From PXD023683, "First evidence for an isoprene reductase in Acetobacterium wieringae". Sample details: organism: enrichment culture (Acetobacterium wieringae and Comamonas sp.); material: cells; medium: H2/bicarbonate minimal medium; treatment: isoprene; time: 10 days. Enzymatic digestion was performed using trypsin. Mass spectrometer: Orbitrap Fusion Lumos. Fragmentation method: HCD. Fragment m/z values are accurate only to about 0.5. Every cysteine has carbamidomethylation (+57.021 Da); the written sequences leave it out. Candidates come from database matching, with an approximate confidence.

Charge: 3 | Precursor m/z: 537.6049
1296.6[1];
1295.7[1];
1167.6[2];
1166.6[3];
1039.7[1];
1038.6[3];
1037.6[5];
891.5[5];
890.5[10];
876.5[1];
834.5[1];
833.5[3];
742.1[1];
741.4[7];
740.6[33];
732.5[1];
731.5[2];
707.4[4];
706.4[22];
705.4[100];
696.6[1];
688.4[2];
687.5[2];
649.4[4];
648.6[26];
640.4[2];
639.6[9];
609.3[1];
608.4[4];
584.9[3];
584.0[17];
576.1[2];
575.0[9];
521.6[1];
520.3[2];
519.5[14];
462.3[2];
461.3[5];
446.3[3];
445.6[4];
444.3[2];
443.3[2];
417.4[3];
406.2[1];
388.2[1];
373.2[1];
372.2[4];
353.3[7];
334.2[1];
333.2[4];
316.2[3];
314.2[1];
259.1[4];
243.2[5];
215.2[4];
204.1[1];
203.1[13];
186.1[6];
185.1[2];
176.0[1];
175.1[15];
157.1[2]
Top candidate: MALEEFGKPFGTQR 99%
Mods: none; Elemental formula: C72H111N19O21S; Monoisotopic mass: 1609.7923 Da; Mass error: +0.4 ppm; Backbone bonds with an ion: 11 of 13; Cleavage: one end was not made by the enzyme; Residues whose order the peaks leave open: G11-Q13
Fragment annotation: 157.1 y1-H2O, 175.1 y1, 185.1 b2-H2O, 203.1 b2, 316.2 b3, 353.3 y6(2+), 417.4 y7(2+), 443.3 y4-H2O, 461.3 y4, 462.3 y4 iso1, 519.5 y9(2+), 575.0 y10-H2O(2+), 584.0 y10(2+), 608.4 y5, 609.3 y5 iso1, 639.6 y11-H2O(2+), 648.6 y11(2+), 688.4 y6-NH3, 705.4 y6, 706.4 y6 iso1, 740.6 y13(2+), 833.5 y7, 834.5 y7 iso1, 890.5 y8, 891.5 y8 iso1, 1037.6 y9, 1038.6 y9 iso1, 1166.6 y10, 1167.6 y10 iso1, 1295.7 y11, 1296.6 y11 iso1